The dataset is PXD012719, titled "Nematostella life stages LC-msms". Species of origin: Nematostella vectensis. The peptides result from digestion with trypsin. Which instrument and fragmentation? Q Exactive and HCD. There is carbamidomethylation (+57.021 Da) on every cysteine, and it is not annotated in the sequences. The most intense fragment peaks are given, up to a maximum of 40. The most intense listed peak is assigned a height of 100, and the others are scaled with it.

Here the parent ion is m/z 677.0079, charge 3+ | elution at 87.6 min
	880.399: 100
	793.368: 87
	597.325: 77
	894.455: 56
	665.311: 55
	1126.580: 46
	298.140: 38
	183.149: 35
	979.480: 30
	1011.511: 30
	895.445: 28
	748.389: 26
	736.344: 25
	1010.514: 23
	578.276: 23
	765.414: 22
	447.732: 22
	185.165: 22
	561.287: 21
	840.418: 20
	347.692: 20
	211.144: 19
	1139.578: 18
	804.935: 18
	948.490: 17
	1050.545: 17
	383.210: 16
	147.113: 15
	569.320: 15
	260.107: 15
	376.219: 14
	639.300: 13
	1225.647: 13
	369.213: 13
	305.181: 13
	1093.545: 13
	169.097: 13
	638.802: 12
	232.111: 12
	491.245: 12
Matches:
1) GVPISALDPAEVSGASSDASAK 99%
Modifications: none
Molecular formula: C85H141N23O34
Calculated monoisotopic mass: 2028.0011 Da
Error: +0.4 ppm
Matched intensity: 47%
Source protein: ethanolamine-phosphate cytidylyltransferase (NEMVEDRAFT_v1g175500, A7SY83)
Position in protein: 154-175
Measured neutral mass: 2028.002 Da
Fragment ions:
	880.399: 100 y10
	793.368: 87 y9
	597.325: 77 int PISALD
	894.455: 56 ?
	665.311: 55 y7
	1126.580: 46 ?
	298.140: 38 int PAE
	183.149: 35 ?
	979.480: 30 ?
	1011.511: 30 ?
	895.445: 28 ?
	748.389: 26 ?
	736.344: 25 y8
	1010.514: 23 ?
	578.276: 23 y6
	765.414: 22 ?
	447.732: 22 ?
	185.165: 22 ?
	561.287: 21 ?
	840.418: 20 ?
	347.692: 20 ?
	211.144: 19 ?
	1139.578: 18 ?
	804.935: 18 ?
	948.490: 17 ?
	1050.545: 17 b11
	383.210: 16 ?
	147.113: 15 y1
	569.320: 15 ?
	260.107: 15 ?
	376.219: 14 y4
	639.300: 13 y14^2+ isotope
	1225.647: 13 ?
	369.213: 13 int PISA
	305.181: 13 y3
	1093.545: 13 ?
	169.097: 13 ?
	638.802: 12 y14^2+
	232.111: 12 ?
	491.245: 12 y5